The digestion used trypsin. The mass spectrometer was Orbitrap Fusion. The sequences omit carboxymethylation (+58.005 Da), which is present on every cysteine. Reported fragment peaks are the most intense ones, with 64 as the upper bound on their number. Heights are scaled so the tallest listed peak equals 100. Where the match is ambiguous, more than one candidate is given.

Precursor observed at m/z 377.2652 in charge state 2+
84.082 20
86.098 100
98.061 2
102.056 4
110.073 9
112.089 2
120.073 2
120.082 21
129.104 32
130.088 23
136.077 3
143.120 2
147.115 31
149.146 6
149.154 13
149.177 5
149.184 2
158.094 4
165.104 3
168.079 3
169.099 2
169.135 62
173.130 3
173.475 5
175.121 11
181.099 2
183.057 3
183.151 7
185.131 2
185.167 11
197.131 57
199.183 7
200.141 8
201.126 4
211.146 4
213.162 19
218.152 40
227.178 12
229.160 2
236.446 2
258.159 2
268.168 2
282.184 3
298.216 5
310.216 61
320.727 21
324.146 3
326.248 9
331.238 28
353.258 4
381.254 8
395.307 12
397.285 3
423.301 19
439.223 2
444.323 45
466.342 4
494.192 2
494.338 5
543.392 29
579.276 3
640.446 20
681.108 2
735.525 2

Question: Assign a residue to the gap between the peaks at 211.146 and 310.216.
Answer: Observed 99.070, residue mass 99.068, matched to valine (V).

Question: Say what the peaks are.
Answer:
147.115	y1
218.152	y2
331.238	y3
444.323	y4
543.392	y5
640.446	y6
320.727	y6^2
211.146	b2
310.216	b3
423.301	b4
129.104	y1-H2O
130.088	y1-NH3
200.141	y2-H2O
201.126	y2-NH3
183.151	a2
395.307	a4
169.135	internal PV-CO
185.131	internal LA
185.167	internal VL-CO
197.131	internal PV
199.183	internal LL-CO
213.162	internal VL
227.178	internal LL
298.216	internal LLA
326.248	internal VLL
397.285	internal VLLA
494.338	internal PVLLA
84.082	imm K-NH3
86.098	imm L/I

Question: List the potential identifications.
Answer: IPVLLAK
Conf.: confident